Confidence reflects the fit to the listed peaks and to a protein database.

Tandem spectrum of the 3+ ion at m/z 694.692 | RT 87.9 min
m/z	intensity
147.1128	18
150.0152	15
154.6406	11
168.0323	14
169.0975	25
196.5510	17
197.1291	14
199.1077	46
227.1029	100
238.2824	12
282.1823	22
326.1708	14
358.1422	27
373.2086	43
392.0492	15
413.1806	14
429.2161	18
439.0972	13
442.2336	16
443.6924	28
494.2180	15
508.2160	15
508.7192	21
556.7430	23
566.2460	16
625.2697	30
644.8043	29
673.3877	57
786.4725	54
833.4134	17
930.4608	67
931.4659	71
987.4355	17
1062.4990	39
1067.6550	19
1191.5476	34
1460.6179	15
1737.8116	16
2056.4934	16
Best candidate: DRTHDFNEPALIGGDIAIK (prob. 90%)
Modified residues: none
Formula: C91H144N26O30
Matched intensity: 25%
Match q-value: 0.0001
Protein: Metalloendopeptidase (LOC115580127, A0A671UHR6)
Organism: Sparus aurata
Observed mass: 2081.054 Da
Order taken from the database: D1-D5, F6-N7, A10-L11, G13-I18
Peak identities: 147.1128 y(1) | 282.1823 int(PAL) | 443.6924 b(7)^2 | 508.2160 b(8)^2 | 556.7430 b(9)^2 | 625.2697 b(5) | 673.3877 y(7) | 786.4725 y(8) | 1067.6550 y(11)

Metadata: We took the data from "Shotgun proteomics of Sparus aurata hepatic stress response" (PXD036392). The sample was obtained from Sparus aurata. Sample details: material: liver; trial: overcrowding; time: 54 days. The peptides come from proteins digested with trypsin. Recorded on Q Exactive.